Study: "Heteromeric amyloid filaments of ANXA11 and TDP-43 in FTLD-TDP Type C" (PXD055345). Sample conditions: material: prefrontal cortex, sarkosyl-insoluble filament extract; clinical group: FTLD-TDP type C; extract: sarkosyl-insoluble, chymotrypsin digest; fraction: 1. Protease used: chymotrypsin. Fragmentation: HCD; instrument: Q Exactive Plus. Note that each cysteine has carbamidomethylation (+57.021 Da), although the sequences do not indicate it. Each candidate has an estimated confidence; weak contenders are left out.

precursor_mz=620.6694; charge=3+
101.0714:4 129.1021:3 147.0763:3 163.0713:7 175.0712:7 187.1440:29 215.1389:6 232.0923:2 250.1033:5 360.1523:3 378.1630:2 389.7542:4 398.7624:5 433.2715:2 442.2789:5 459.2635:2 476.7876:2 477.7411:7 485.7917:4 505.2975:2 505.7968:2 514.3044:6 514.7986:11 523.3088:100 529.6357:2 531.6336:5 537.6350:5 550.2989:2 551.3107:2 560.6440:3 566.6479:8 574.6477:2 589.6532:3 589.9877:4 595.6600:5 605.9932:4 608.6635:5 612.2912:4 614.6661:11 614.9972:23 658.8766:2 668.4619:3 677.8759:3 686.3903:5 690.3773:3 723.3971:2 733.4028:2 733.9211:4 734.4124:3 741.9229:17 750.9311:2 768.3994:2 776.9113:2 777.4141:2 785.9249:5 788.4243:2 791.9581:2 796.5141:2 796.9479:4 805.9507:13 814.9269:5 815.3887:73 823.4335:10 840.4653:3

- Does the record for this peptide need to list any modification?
  Negative.

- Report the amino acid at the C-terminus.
  Glycine [G].

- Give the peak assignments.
  101.0714: imm. Q, 147.0763: int. SS-CO, 163.0713: y2, 175.0712: int. SS, 187.1440: a2, 215.1389: b2, 232.0923: y3-H2O, 250.1033: y3, 360.1523: y4-H2O, 378.1630: y4, 459.2635: y9^2, 514.3044: y10-H2O^2, 514.7986: y10-NH3^2, 523.3088: y10^2, 550.2989: b9^2, 614.6661: precursor-H2O^3, 614.9972: precursor-NH3^3, 658.8766: y12^2, 677.8759: b12^2, 723.3971: y13^2, 733.4028: b13-NH3^2, 741.9229: b13^2, 796.9479: b14-H2O^2, 805.9507: b14^2, 814.9269: y15-NH3^2, 815.3887: b7, 823.4335: y15^2, 840.4653: b15-H2O^2

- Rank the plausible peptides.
  TIAEERDKRLAAKQSSG
Reliability: high

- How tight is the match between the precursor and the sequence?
  m/z calculated: 620.6693. Resulting error: +0.2 ppm.

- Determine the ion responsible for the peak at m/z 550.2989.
  The peak at m/z 550.2989 is b9^2: the first 9 residues (TIAEERDKR), charge 2+.